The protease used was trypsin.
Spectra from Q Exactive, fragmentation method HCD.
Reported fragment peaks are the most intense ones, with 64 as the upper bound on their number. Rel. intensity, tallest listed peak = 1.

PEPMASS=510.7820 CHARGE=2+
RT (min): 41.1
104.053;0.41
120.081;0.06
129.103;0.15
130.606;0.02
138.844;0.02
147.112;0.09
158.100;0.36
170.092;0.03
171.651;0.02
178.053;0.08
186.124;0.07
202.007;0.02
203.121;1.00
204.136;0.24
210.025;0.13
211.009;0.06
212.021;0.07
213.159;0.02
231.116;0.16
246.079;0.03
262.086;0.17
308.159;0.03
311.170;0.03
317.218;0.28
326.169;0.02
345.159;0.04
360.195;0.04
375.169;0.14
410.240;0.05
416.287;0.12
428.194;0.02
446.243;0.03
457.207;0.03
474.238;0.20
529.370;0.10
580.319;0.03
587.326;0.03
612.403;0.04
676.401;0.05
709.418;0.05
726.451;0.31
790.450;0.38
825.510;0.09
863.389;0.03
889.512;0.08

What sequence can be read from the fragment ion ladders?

The precursor, m/z 510.7820 with charge state 2+, has neutral mass 1019.549 Da.

y ions: C-terminus first, starting mass water plus a proton (19.018):
y1 147.112: +128.094 = K
y2 204.136: +57.024 = G
y3 317.218: +113.082 = L/I
y4 416.287: +99.069 = V
y5 529.370: +113.083 = L/I
y6 676.401: +147.031 = M(+15.99)
y7 790.450: +114.049 = N
y8 889.512: +99.062 = V
MH+ minus the last y ion: 131.04 = M

Reading the b ions from the N-terminus, with a proton (1.007) as the start:
b2 231.116: +230.109 = possibly E + T, or M + V
b3 345.159: +114.043 = N

The matching peptide is MVNM(ox)LVLGK; 1019.551 Da is its calculated mass. The steps do not tell L from I, so the letters chosen there are not shown by the ladders.

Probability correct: 99%
Peak annotations:
ion	m/z
a2+	203.121
imm(M)	104.053
y7+	790.450
y7-CH4SO+	726.451
y3+	317.218
y2+	204.136
int. VNM(ox)L	474.238
int. NM(ox)	262.086
b2+	231.116
y1-H2O+	129.103
int. NM(ox)L	375.169
y4+	416.287
y5+	529.370
y1+	147.112
y8+	889.512
y2-H2O+	186.124
y6+	676.401
b3+	345.159
y6-CH4SO+	612.403
int. M(ox)LV	360.195
b4-CH4SO+	428.194
int. LV	213.159